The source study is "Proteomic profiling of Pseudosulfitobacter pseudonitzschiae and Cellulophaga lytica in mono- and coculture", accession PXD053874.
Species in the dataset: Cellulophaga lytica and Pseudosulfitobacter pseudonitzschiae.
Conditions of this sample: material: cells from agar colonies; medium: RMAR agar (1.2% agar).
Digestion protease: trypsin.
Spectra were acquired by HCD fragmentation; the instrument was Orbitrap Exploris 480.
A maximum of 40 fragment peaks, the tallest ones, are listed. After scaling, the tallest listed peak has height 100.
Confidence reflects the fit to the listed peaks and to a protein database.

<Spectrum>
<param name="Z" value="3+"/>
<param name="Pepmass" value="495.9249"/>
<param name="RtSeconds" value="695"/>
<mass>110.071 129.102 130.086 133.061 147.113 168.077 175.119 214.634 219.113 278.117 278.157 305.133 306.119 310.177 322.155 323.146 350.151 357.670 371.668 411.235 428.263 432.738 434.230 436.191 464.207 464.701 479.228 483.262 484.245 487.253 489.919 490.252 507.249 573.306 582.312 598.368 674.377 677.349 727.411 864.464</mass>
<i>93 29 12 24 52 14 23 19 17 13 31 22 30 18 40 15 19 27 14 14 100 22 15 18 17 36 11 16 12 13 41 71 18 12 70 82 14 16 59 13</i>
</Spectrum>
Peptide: QGHPTTHEGLPGVR
Assignment confidence: 0.99
Also possible: n/a
PTMs: none | Formula: C63H100N22O20 | Monoisotopic mass: 1484.7484 Da | Error: +3.0 ppm | Cleavages seen: 8 of 13 | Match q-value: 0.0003 | Organism: Cellulophaga lytica | Termini: one end was not made by the enzyme | Order not shown by the fragments: Q1-G2, P4-T5, G9-L10, P11-V13
Peaks accounted for: 110.071 -> immonium H; 168.077 -> b2-H2O; 175.119 -> y1; 214.634 -> y4++; 305.133 -> b3-H2O; 306.119 -> b3-NH3; 323.146 -> b3; 371.668 -> b7-NH3++; 411.235 -> y4-NH3; 428.263 -> y4; 432.738 -> y8++; 434.230 -> y12+++; 436.191 -> b8-NH3++; 464.207 -> b9-H2O++; 464.701 -> b9-NH3++; 483.262 -> y9++; 489.919 -> precursor-H2O+++; 490.252 -> precursor-NH3+++; 573.306 -> y11-H2O++; 582.312 -> y11++; 598.368 -> y6; 727.411 -> y7; 864.464 -> y8